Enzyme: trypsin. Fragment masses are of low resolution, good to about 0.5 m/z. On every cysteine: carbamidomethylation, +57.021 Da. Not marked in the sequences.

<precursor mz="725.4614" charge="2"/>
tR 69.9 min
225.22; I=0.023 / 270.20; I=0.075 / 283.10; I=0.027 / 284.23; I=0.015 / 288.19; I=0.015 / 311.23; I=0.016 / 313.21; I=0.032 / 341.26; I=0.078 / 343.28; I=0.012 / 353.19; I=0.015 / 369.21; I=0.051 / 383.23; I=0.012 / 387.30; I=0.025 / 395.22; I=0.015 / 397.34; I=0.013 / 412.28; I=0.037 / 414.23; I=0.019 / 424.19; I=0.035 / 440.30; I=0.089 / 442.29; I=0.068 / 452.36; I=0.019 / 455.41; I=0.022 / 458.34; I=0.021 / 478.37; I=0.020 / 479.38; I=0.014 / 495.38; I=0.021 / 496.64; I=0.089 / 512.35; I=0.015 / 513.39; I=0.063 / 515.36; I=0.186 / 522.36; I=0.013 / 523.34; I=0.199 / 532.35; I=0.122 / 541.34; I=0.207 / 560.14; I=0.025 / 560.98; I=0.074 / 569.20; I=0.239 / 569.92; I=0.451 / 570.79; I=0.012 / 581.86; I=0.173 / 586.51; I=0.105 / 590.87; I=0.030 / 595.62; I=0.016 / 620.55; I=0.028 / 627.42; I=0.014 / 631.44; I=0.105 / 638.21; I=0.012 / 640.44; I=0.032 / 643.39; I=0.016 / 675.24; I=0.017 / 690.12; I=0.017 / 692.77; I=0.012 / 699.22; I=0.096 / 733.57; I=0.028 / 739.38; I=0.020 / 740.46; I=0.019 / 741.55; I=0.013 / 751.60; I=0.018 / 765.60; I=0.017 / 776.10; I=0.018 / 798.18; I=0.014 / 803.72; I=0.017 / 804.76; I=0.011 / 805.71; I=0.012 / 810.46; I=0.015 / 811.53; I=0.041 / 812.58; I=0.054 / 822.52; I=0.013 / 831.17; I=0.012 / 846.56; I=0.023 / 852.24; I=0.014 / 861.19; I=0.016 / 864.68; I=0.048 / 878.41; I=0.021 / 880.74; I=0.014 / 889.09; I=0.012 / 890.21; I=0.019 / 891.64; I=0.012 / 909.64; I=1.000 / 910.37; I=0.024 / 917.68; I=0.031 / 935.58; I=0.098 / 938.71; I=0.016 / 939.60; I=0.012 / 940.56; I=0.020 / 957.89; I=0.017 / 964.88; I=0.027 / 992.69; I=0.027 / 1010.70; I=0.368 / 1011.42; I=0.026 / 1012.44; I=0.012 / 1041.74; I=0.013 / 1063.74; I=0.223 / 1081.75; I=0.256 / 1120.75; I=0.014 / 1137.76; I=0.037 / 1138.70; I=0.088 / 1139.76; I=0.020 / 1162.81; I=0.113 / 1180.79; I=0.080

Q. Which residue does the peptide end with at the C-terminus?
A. Arginine, symbol R.

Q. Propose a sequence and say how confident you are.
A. GLVVATPILAGAVLR [high]

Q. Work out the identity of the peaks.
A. 341.26 (a4) | 387.30 (y3) | 412.28 (a5) | 440.30 (b5) | 455.41 (y9^2) | 458.34 (y4) | 513.39 (a6) | 515.36 (y5) | 523.34 (b6-18) | 532.35 (y11-18^2) | 541.34 (b6) | 586.51 (y6) | 590.87 (y12^2) | 620.55 (b7-18) | 631.44 (y13-18^2) | 640.44 (y13^2) | 733.57 (b8-18) | 812.58 (y8) | 846.56 (b9-18) | 864.68 (b9) | 909.64 (y9) | 917.68 (b10-18) | 935.58 (b10) | 1010.70 (y10) | 1063.74 (b12) | 1081.75 (y11) | 1162.81 (b13) | 1180.79 (y12)